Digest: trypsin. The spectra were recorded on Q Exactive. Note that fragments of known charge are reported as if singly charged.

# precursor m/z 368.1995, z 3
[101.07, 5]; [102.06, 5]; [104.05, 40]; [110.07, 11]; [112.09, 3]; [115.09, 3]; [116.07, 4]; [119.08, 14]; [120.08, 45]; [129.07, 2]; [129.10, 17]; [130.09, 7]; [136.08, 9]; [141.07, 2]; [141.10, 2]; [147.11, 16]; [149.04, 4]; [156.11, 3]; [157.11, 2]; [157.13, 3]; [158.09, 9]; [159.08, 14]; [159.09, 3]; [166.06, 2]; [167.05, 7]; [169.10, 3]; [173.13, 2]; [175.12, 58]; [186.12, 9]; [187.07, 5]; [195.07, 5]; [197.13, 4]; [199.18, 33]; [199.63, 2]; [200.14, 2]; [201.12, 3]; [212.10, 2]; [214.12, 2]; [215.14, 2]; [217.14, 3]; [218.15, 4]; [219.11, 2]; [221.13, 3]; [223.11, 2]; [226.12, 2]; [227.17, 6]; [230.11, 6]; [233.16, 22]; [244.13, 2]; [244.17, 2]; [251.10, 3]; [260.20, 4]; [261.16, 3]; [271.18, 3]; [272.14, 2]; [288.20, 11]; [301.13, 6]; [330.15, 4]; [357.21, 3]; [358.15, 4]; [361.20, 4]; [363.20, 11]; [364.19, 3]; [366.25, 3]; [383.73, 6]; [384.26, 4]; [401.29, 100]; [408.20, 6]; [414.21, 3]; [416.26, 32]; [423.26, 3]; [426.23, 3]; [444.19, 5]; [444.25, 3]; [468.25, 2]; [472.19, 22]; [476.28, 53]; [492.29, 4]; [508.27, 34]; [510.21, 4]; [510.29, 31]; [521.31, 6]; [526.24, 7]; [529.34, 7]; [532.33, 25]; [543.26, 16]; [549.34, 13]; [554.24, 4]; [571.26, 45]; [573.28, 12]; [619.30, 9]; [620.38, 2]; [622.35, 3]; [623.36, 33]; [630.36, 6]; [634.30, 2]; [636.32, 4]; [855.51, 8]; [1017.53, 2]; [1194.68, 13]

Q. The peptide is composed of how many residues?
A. The peptide is 9 residues long.

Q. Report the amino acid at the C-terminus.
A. It is arginine (R).

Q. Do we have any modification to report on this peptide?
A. No.

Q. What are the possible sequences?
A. YHGNVMLLR
Confidence in the match: 99%
Not ruled out: none in contention

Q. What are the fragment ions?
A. 104.05 (Imm-M); 110.07 (Imm-H); 112.09 (Imm-R-NH3); 136.08 (Imm-Y); 157.11 (y1-H2O); 158.09 (y1-NH3); 175.12 (y1); 271.18 (y2-NH3); 288.20 (y2); 301.13 (b2); 358.15 (b3); 384.26 (y3-NH3); 401.29 (y3); 408.20 (b7^2); 472.19 (b4); 532.33 (y4); 543.26 (a5); 554.24 (b5-NH3); 571.26 (b5)

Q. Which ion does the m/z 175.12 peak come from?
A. For m/z 175.12, the assignment is y1: the last residue (R), charge 1+.

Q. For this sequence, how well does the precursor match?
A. Expected m/z 368.1991; deviation +1.2 ppm.

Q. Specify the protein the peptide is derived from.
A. Fatty acid synthase (FASN, P49327), residues 2439 to 2447.